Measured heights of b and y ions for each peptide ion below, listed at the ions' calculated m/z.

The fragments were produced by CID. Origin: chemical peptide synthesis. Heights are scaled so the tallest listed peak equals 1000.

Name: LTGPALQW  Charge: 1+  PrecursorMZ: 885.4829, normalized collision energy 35
mz 333.156 abund 70 <y2+>
mz 440.250 abund 150 <b5+>
mz 446.240 abund 50 <y3+>
mz 517.277 abund 30 <y4+>
mz 553.334 abund 550 <b6+>
mz 614.330 abund 350 <y5+>
mz 671.351 abund 1000 <y6+>
mz 681.393 abund 810 <b7+>
mz 772.399 abund 70 <y7+>

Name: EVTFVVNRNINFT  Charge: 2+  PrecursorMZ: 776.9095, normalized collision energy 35
mz 267.134 abund 40 <y2+>
mz 330.166 abund 10 <b3+>
mz 381.177 abund 60 <y3+>
mz 477.234 abund 30 <b4+>
mz 489.262 abund 20 <y8++>
mz 494.261 abund 10 <y4+>
mz 530.283 abund 30 <b9++>
mz 576.303 abund 50 <b5+>
mz 586.825 abund 40 <b10++>
mz 608.304 abund 30 <y5+>
mz 612.330 abund 30 <y10++>
mz 643.846 abund 210 <b11++>
mz 662.854 abund 20 <y11++>
mz 675.371 abund 50 <b6+>
mz 717.380 abund 1000 <b12++>
mz 764.405 abund 20 <y6+>
mz 878.448 abund 120 <y7+>
mz 945.515 abund 80 <b8+>
mz 977.516 abund 140 <y8+>
mz 1059.558 abund 70 <b9+>
mz 1076.585 abund 50 <y9+>
mz 1172.642 abund 360 <b10+>
mz 1223.653 abund 20 <y10+>
mz 1286.685 abund 160 <b11+>

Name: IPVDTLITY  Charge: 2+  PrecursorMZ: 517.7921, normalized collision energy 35
mz 182.081 abund 535 <y1+>
mz 211.144 abund 23 <b2+>
mz 283.129 abund 674 <y2+>
mz 310.213 abund 93 <b3+>
mz 396.213 abund 105 <y3+>
mz 425.239 abund 35 <b4+>
mz 509.297 abund 698 <y4+>
mz 526.287 abund 23 <b5+>
mz 610.345 abund 35 <y5+>
mz 639.371 abund 70 <b6+>
mz 725.372 abund 81 <y6+>
mz 752.455 abund 1000 <b7+>
mz 853.503 abund 965 <b8+>

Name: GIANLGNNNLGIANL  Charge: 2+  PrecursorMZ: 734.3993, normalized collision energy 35
mz 242.150 abund 98 <b3+>
mz 246.145 abund 196 <y2+>
mz 317.182 abund 274 <y3+>
mz 356.193 abund 157 <b4+>
mz 430.266 abund 78 <y4+>
mz 469.277 abund 255 <b5+>
mz 487.287 abund 274 <y5+>
mz 526.298 abund 98 <b6+>
mz 600.372 abund 235 <y6+>
mz 640.341 abund 235 <b7+>
mz 714.414 abund 118 <y7+>
mz 754.384 abund 59 <b8+>
mz 828.457 abund 98 <y8+>
mz 868.427 abund 137 <b9+>
mz 942.500 abund 78 <y9+>
mz 981.511 abund 490 <b10+>
mz 999.522 abund 431 <y10+>
mz 1038.533 abund 176 <b11+>
mz 1112.606 abund 333 <y11+>
mz 1151.617 abund 784 <b12+>
mz 1222.654 abund 1000 <b13+>
mz 1226.649 abund 235 <y12+>

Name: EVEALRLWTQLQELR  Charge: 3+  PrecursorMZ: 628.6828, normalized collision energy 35
mz 229.118 abund 60 <b2+>
mz 273.156 abund 40 <y4++>
mz 288.203 abund 210 <y2+>
mz 329.698 abund 120 <y5++>
mz 358.161 abund 30 <b3+>
mz 393.727 abund 90 <y6++>
mz 417.246 abund 460 <y3+>
mz 429.198 abund 20 <b4+>
mz 444.251 abund 280 <y7++>
mz 499.277 abund 80 <b8++>
mz 537.291 abund 170 <y8++>
mz 542.282 abund 70 <b5+>
mz 545.304 abund 930 <y4+>
mz 549.801 abund 50 <b9++>
mz 593.833 abund 120 <y9++>
mz 613.830 abund 90 <b10++>
mz 658.388 abund 470 <y5+>
mz 670.372 abund 110 <b11++>
mz 671.883 abund 790 <y10++>
mz 698.383 abund 20 <b6+>
mz 728.425 abund 490 <y11++>
mz 734.401 abund 110 <b12++>
mz 763.944 abund 450 <y12++>
mz 786.447 abund 350 <y6+>
mz 798.923 abund 70 <b13++>
mz 811.467 abund 40 <b7+>
mz 828.465 abund 1000 <y13++>
mz 855.465 abund 80 <b14++>
mz 887.495 abund 450 <y7+>
mz 997.547 abund 30 <b8+>
mz 1073.574 abund 40 <y8+>
mz 1098.594 abund 20 <b9+>
mz 1226.653 abund 10 <b10+>

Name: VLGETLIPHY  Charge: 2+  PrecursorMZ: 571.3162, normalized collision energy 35
mz 182.081 abund 235 <y1+>
mz 213.160 abund 221 <b2+>
mz 270.181 abund 88 <b3+>
mz 319.140 abund 118 <y2+>
mz 372.208 abund 59 <y6++>
mz 399.224 abund 177 <b4+>
mz 416.193 abund 1000 <y3+>
mz 465.240 abund 74 <y8++>
mz 480.779 abund 353 <b9++>
mz 500.271 abund 103 <b5+>
mz 521.782 abund 59 <y9++>
mz 529.277 abund 765 <y4+>
mz 613.356 abund 412 <b6+>
mz 642.361 abund 191 <y5+>
mz 726.440 abund 485 <b7+>
mz 743.409 abund 338 <y6+>
mz 823.492 abund 15 <b8+>
mz 872.451 abund 44 <y7+>
mz 929.473 abund 838 <y8+>
mz 960.551 abund 353 <b9+>
mz 1042.557 abund 29 <y9+>